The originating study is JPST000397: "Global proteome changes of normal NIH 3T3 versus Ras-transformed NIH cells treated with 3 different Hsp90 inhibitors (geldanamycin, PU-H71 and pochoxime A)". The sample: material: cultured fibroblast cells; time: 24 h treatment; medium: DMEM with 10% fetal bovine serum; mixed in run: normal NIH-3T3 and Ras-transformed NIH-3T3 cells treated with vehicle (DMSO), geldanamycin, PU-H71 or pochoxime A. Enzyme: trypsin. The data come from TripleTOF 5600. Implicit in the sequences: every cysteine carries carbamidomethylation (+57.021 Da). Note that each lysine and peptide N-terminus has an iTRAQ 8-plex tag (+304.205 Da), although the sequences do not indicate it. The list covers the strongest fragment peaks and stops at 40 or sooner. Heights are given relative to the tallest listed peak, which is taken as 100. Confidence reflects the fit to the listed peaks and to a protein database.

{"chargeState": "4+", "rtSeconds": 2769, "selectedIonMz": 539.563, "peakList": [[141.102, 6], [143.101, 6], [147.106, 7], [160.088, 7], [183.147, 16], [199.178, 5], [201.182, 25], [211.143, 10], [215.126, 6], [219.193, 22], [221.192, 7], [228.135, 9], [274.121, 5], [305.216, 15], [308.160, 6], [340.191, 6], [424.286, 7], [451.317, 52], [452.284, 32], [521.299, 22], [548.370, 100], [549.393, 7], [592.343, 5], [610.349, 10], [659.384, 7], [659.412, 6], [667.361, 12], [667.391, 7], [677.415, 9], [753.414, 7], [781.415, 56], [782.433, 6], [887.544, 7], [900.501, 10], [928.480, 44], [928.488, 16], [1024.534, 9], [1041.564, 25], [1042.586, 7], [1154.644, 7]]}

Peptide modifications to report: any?
No reportable modification.

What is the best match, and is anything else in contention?
FSAGNFLINPLEPK - 0.99

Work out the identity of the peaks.
y1 (451.32); y2 (548.37); y3 (677.42); y5 (887.54); b1 (452.28); b3 (610.35); b4 (667.36); b5 (781.42); b6 (928.48); b7 (1041.56); b8 (1154.64); y3-18 (659.41); b2-18 (521.30); b3-18 (592.34); b7-17 (1024.53); a1 (424.29); a5 (753.41); int(PL-28) (183.15); int(PL) (211.14); int(IN) (228.14)

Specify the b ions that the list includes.
b1, b3, b4, b5, b6, b7 and b8.

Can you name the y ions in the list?
y1, y2, y3 and y5.

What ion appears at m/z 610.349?
At m/z 610.349: b3, corresponding to the first 3 residues (FSA), charge 1+.